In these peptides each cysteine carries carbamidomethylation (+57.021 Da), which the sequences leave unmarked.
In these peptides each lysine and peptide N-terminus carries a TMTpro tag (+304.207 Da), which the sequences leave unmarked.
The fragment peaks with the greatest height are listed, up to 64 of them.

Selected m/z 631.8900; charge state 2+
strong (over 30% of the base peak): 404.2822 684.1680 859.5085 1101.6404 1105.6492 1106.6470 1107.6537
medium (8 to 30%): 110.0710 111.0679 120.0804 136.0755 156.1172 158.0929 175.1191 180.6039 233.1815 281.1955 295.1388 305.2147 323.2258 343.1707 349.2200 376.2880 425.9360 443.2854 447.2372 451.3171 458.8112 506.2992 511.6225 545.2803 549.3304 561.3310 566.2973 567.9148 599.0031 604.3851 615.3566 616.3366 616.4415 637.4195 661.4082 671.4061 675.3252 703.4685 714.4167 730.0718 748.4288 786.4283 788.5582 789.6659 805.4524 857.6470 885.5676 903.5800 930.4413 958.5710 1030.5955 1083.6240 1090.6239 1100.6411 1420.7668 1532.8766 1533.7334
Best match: VLVSLSAGGR
Certainty: 0.99
Competing matches: n/a
Molecular formula: C49[13C]7H100N14[15N]2O16
Monoisotopic mass: 1261.7679 Da
Precursor error: -1.9 ppm
Intensity explained: 24%
Protein match: Annexin A4 (ANXA4, P09525)
Residues: 151-160
Taxon: Homo sapiens
Precursor neutral mass: 1261.765 Da
Ions assigned: {"158.09": "y1-NH3", "175.12": "y1", "305.21": "tag ion", "343.17": "y4-NH3", "376.29": "a1", "404.28": "b1", "447.24": "y5", "616.44": "b3", "703.47": "b4", "859.51": "y9", "885.57": "b6-H2O", "903.58": "b6"}

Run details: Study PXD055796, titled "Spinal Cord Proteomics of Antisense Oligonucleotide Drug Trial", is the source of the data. In terms of species, the sample is from Homo sapiens. Conditions of this sample: run type: fraction series; material: spinal cord tissue; extract: high-pH reversed-phase peptide fraction; fraction: 24. Proteins were proteolysed with trypsin. MS2 spectra: HCD, acquired on Orbitrap Astral.